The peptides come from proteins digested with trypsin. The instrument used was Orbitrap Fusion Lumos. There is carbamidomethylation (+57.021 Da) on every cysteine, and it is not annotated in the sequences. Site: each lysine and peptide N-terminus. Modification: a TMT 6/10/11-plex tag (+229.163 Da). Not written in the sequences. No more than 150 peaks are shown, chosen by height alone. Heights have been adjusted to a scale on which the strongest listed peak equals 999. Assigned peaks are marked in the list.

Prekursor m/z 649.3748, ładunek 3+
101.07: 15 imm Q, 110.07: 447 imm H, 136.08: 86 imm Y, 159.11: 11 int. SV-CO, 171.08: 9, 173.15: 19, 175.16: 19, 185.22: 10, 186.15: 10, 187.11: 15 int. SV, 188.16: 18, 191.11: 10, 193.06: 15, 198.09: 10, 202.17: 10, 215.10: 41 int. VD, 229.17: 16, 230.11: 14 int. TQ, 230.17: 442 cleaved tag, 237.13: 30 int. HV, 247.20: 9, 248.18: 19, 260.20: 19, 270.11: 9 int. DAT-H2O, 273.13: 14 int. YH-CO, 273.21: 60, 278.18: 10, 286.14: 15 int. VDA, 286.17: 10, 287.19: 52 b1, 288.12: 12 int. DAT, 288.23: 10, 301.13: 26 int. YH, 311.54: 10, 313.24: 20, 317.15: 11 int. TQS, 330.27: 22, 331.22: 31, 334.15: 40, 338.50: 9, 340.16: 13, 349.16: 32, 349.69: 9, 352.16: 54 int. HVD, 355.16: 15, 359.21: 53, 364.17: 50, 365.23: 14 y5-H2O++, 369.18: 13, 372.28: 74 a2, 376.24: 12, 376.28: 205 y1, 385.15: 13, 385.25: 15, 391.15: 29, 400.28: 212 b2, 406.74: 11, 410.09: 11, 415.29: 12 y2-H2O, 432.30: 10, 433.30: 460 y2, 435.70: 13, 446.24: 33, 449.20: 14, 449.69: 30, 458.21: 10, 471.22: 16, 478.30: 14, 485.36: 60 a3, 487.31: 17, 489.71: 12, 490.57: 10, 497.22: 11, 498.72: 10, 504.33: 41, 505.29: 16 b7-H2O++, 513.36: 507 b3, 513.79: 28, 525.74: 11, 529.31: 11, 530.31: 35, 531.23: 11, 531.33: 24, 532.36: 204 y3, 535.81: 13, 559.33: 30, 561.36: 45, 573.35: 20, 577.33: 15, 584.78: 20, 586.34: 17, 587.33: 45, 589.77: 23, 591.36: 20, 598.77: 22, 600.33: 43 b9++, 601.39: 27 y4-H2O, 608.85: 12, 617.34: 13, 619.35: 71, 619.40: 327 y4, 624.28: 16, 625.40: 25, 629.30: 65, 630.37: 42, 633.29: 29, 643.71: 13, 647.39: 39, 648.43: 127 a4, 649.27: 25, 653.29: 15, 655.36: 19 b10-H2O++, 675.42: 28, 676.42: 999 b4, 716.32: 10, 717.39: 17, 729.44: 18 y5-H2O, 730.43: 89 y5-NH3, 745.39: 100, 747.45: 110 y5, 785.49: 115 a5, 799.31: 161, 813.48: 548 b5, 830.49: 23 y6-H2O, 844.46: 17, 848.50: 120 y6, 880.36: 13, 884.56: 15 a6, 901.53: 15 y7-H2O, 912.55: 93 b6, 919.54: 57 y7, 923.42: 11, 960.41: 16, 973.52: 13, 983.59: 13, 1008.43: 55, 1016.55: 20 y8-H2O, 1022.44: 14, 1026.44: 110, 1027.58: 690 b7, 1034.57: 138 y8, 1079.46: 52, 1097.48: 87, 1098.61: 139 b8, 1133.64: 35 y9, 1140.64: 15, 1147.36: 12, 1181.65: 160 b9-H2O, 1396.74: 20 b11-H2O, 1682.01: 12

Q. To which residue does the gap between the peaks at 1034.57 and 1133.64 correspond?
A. Gap: 99.07 | Match: valine (V) | Residue mass: 99.07

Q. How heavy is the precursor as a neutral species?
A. M = (m/z − 1.00728) × 3 = 1945.103 Da.

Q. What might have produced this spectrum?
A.
1) GIIYHVDATQSVGK, 99%

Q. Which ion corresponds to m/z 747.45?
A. The ion observed at m/z 747.45 is y5. It represents the last 5 residues (QSVGK), charge 1+.

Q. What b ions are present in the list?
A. b1, b2, b3, b4, b5, b6, b7, b8 and b9.